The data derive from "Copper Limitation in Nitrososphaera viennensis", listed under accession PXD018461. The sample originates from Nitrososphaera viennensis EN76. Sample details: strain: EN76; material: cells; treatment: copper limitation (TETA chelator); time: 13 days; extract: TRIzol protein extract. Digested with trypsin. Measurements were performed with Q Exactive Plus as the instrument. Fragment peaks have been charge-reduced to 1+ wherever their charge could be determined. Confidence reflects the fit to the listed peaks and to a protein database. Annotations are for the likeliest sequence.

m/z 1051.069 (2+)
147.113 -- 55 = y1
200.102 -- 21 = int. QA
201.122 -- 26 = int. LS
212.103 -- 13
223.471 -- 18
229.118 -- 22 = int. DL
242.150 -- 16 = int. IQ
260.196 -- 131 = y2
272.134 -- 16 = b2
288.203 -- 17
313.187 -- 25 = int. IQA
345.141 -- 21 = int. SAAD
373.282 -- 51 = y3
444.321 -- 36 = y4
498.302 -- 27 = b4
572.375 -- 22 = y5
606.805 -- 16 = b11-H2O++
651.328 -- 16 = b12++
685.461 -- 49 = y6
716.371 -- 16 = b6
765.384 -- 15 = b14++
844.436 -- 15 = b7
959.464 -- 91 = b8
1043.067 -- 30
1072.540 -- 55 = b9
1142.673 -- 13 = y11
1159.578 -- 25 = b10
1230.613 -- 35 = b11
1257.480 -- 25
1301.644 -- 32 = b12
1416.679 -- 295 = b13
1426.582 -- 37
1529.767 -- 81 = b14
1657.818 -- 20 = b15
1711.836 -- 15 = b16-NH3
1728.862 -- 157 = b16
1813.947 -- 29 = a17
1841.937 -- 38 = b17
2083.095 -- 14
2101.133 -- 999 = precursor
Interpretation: RDLLSMQDLSAADIQAILK
Confidence: 0.99
Modified residues: none; Formula: C90H157N25O30S; Share of listed intensity explained: 94%; Cleavages seen: 15 of 18; Observed mass: 2100.123 Da; Order not shown by the fragments: R1-D2, S5-M6